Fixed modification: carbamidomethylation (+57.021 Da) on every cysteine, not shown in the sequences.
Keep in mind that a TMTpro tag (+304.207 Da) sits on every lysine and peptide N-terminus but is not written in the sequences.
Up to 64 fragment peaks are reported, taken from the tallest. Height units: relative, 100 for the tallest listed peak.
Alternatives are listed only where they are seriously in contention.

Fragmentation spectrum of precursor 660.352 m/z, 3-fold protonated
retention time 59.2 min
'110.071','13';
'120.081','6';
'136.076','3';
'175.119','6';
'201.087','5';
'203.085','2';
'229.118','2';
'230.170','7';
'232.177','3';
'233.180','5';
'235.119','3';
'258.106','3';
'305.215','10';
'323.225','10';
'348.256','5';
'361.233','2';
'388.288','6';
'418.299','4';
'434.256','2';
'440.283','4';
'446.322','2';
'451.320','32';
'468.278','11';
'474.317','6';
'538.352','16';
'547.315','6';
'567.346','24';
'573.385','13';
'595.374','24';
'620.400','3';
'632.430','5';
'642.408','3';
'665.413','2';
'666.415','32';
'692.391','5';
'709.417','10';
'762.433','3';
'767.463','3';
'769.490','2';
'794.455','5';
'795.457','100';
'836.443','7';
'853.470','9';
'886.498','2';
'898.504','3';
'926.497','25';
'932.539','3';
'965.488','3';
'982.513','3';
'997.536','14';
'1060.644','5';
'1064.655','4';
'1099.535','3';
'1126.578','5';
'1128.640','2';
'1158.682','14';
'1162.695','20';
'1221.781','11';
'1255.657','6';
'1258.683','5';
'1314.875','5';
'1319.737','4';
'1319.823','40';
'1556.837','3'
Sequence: YVVEMAEGSNGSK (0.99)
Molecular formula: C73[13C]14H141N17[15N]4O28S | Monoisotopic mass: 1978.0327 Da | Intensity explained: 58% | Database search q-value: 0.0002 | Precursor neutral mass: 1978.034 Da
Labelled peaks:
| m/z | ion |
|---|---|
| 136.076 | Imm-Y |
| 201.087 | int AE |
| 203.085 | int MA |
| 229.118 | int VE |
| 305.215 | cleaved tag |
| 440.283 | a1 |
| 451.320 | y1 |
| 468.278 | b1 |
| 538.352 | y2 |
| 567.346 | b2 |
| 595.374 | y3 |
| 666.415 | b3 |
| 692.391 | y4-17 |
| 709.417 | y4 |
| 767.463 | a4 |
| 795.457 | b4 |
| 836.443 | y6-17 |
| 853.470 | y6 |
| 898.504 | a5 |
| 926.497 | b5 |
| 965.488 | y7-17 |
| 982.513 | y7 |
| 997.536 | b6 |
| 1126.578 | b7 |

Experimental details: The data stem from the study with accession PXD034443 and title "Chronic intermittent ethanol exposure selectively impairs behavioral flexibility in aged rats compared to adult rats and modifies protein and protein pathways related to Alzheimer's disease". The sample originates from Rattus norvegicus. Conditions of this sample: material: hippocampus; time: aged (70 weeks old at start); tmt mix: ethanol gavage and water gavage rats; fraction: 1. The peptides result from digestion with trypsin. Instrument for these spectra: Q Exactive HF.